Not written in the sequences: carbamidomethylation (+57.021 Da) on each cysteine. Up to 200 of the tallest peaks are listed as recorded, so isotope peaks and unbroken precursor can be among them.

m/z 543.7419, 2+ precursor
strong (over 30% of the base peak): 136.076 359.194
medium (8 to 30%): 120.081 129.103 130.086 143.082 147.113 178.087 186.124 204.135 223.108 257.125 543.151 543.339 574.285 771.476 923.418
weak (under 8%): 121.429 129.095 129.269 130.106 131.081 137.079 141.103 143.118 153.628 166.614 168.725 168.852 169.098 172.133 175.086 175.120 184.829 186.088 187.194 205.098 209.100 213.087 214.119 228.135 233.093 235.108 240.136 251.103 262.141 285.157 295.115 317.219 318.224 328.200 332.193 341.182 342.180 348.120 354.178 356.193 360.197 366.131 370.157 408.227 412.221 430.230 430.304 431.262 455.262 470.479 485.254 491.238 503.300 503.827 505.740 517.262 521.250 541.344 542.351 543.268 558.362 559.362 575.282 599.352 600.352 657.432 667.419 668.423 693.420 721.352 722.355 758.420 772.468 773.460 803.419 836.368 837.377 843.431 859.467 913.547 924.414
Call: YSDFGSAPDK
Match confidence: near certain
Modified residues: none
Elemental formula: C48H67N11O18
Calculated mass: 1085.4666 Da
Mass error: +2.5 ppm
Matched intensity: 51%
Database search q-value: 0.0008
Neutral mass: 1085.469 Da
Order taken from the database: none
What each peak is: 120.08 = imm(F); 129.10 = y1-H2O; 130.09 = y1-NH3; 130.11 = y1-H2O M+1; 136.08 = imm(Y); 137.08 = imm(Y) M+1; 141.10 = internal AP-CO; 147.11 = y1; 169.10 = internal AP; 205.10 = internal FG; 213.09 = internal PD; 223.11 = a2; 233.09 = b2-H2O; 251.10 = b2; 262.14 = y2; 341.18 = y3-H2O; 348.12 = b3-H2O; 359.19 = y3; 360.20 = y3 M+1; 366.13 = b3; 412.22 = y4-H2O; 430.23 = y4; 517.26 = y5; 574.29 = y6; 721.35 = y7; 722.36 = y7 M+1; 923.42 = y9; 924.41 = y9 M+1

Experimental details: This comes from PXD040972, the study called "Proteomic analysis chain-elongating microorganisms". The sample: organism: Clostridium kluyveri-dominated enrichment culture; material: cell pellet; medium: mineral medium. Proteins were digested with trypsin. Precursors were fragmented using HCD; instrument: Q Exactive.